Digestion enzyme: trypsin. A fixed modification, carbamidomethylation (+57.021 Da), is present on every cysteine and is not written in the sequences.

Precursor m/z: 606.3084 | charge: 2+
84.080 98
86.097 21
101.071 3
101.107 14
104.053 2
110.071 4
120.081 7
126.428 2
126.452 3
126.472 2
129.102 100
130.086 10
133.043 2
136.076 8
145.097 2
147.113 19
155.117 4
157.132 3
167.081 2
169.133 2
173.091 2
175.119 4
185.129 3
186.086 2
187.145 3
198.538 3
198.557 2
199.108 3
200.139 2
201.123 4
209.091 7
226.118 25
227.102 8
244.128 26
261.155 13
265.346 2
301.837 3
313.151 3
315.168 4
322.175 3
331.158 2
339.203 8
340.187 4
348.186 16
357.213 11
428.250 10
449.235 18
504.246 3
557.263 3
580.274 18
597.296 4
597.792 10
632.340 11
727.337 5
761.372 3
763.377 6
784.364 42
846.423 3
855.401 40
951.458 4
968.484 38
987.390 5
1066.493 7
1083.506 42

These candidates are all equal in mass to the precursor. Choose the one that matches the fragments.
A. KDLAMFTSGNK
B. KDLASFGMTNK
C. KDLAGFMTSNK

KDLAGFMTSNK (C). How many b and y ions match? 10 for A, 10 for B and 16 for C.

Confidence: confident
Fragment assignments:
- 84.080: imm(K-17)
- 86.097: imm(L/I)
- 101.107: a1
- 104.053: imm(M)
- 120.081: imm(F)
- 129.102: y1-18
- 130.086: y1-17
- 147.113: y1
- 157.132: internal-LA-28
- 185.129: internal-LA
- 226.118: b2-18
- 227.102: b2-17
- 244.128: b2
- 261.155: y2
- 331.158: y3-17
- 339.203: b3-18
- 340.187: b3-17
- 348.186: y3
- 357.213: b3
- 428.250: b4
- 449.235: y4
- 580.274: y5
- 597.296: parent-18(2+)
- 597.792: parent-17(2+)
- 632.340: b6
- 727.337: y6
- 763.377: b7
- 784.364: y7
- 846.423: b8-18
- 855.401: y8
- 951.458: b9
- 968.484: y9
- 1066.493: y10-17
- 1083.506: y10